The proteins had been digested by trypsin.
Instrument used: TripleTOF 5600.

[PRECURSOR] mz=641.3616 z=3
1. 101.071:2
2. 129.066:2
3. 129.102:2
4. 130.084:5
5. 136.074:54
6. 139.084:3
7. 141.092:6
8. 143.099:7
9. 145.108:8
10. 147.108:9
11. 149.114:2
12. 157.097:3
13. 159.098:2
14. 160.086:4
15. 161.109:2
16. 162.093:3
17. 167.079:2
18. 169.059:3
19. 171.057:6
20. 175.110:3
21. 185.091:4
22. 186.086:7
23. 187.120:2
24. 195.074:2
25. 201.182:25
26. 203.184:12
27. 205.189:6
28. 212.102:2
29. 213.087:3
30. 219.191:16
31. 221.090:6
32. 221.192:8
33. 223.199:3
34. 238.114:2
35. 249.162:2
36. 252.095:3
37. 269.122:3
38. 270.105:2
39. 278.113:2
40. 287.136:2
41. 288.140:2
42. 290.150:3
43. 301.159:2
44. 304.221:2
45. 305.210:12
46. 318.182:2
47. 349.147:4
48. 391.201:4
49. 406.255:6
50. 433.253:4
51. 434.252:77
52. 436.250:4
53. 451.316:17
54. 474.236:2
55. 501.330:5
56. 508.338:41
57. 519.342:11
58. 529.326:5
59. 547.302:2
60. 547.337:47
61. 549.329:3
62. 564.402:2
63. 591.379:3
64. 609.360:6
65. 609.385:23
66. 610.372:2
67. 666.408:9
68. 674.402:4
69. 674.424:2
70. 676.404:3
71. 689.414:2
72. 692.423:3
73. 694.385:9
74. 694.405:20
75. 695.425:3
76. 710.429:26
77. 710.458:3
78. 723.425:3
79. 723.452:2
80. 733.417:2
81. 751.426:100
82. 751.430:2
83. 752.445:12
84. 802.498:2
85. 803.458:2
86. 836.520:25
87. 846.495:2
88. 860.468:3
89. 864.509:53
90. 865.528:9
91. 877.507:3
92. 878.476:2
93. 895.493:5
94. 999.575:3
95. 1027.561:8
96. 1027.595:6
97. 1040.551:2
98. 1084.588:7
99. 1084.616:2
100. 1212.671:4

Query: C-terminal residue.
Lysine, written K.

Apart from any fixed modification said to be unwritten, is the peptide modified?
Yes. Present: an iTRAQ 8-plex tag on the N-terminus and an iTRAQ 8-plex tag on K12.

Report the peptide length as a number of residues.
The peptide has 12 residues.

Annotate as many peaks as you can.
451.316 (y1 +K(+304.21)); 508.338 (y2 +G); 609.385 (y3 +T); 710.429 (y4 +T); 434.252 (b1 +(+304.21)-E); 547.337 (b2 +I); 694.405 (b3 +F); 751.430 (b4 +G); 864.509 (b5 +L); 1027.561 (b6 +Y); 1084.588 (b7 +G); 591.379 (y3-H2O); 692.423 (y4-H2O); 877.507 (y6-H2O); 878.476 (y6-NH3); 1040.551 (y7-H2O); 529.326 (b2-H2O); 676.404 (b3-H2O); 733.417 (b4-H2O); 846.495 (b5-H2O); 406.255 (a1); 519.342 (a2); 666.408 (a3); 723.425 (a4); 999.575 (a6); 186.086 (internal GQ); 221.090 (internal YG); 269.122 (internal GQT-H2O); 287.136 (internal GQT); 318.182 (internal IFG); 349.147 (internal YGQ); 101.071 (imm. Q); 136.074 (imm. Y); 305.210 (tag ion)

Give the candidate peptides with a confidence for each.
(+304.21)-EIFGLYGQTTGK(+304.21)
Probability: 99%